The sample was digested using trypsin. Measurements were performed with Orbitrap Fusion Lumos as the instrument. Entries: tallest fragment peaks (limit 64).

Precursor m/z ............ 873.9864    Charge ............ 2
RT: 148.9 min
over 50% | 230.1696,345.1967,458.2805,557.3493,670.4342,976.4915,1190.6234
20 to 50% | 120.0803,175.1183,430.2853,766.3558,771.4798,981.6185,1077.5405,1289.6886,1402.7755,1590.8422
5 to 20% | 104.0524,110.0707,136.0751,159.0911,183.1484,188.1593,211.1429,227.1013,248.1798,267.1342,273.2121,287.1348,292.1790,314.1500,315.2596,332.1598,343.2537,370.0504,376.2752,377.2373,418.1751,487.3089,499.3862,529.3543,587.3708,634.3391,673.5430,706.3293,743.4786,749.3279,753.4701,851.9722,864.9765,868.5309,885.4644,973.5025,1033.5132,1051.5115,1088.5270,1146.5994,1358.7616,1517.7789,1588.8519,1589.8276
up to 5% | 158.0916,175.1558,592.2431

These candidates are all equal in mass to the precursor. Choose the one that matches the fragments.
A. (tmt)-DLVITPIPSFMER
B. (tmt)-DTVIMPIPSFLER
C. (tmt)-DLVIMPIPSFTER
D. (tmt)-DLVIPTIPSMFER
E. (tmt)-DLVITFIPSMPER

Best fit: A

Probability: 0.99
Fragment annotation: 104.0524 [immonium M], 120.0803 [immonium F], 158.0916 [y1-17], 175.1183 [y1], 183.1484 [internal-PI-28], 211.1429 [internal-PI], 230.1696 [tag ion], 287.1348 [y2-17], 314.1500 [internal-PSF-18], 332.1598 [internal-PSF], 345.1967 [b1], 418.1751 [y3-17], 430.2853 [a2], 458.2805 [b2], 529.3543 [a3], 557.3493 [b3], 592.2431 [internal-PSFME], 670.4342 [b4], 749.3279 [y6-17], 753.4701 [b5-18], 766.3558 [y6], 771.4798 [b5], 864.9765 [precursor-18^2], 868.5309 [b6], 976.4915 [y8], 981.6185 [b7], 1077.5405 [y9], 1190.6234 [y10], 1289.6886 [y11], 1402.7755 [y12]